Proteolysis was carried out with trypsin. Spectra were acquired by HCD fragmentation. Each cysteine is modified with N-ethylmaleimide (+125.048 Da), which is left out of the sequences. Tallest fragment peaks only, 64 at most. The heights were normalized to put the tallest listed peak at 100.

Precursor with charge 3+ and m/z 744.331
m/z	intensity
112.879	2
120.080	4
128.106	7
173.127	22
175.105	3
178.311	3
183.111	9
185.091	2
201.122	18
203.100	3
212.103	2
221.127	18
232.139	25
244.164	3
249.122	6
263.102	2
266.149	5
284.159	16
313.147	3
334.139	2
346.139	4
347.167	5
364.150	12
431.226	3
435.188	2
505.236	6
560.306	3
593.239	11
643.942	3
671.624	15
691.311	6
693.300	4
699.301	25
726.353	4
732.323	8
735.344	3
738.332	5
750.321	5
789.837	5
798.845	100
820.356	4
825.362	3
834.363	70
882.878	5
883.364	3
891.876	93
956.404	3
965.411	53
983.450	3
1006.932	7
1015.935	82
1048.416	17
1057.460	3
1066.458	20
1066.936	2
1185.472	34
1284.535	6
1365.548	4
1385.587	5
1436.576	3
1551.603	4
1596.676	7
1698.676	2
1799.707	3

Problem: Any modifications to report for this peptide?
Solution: No, nothing to report.

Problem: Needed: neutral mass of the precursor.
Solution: In daltons, 2229.971, from (m/z − 1.00728) × 3.

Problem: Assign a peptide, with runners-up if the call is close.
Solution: VTTFDAPNTVHCEWSADGR (prob. 99%)

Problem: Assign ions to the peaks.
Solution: {"y13²⁺": 798.845, "y15²⁺": 891.876, "y17²⁺": 1015.935, "y14²⁺": 834.363, "y16²⁺": 965.411, "y9": 1185.472, "y2": 232.139, "a2": 173.127, "y18²⁺": 1066.458, "internal TF-CO": 221.127, "b2": 201.122, "y8": 1048.416, "b3-H2O": 284.159, "internal TFD": 364.150, "y9²⁺": 593.239, "b2-H2O": 183.111, "y17-H2O²⁺": 1006.932, "y13": 1596.676, "y6": 691.311, "internal TF": 249.122, "y5": 505.236, "y10": 1284.535, "y13-H2O²⁺": 789.837, "y3": 347.167, "y11": 1385.587, "y15-H2O²⁺": 882.878, "y12²⁺": 750.321, "parent-H2O³⁺": 738.332, "y7": 820.356, "y11²⁺": 693.300, "Imm-F": 120.080, "internal TFD-H2O": 346.139, "y18-H2O²⁺": 1057.460, "y16-H2O²⁺": 956.404, "y15-NH3²⁺": 883.364, "internal TT": 203.100, "y14-H2O²⁺": 825.362, "b4-H2O": 431.226, "y16³⁺": 643.942, "internal PNT": 313.147, "internal PN": 212.103, "internal TT-H2O": 185.091, "internal FDA": 334.139, "internal TFDA": 435.188, "internal FD": 263.102}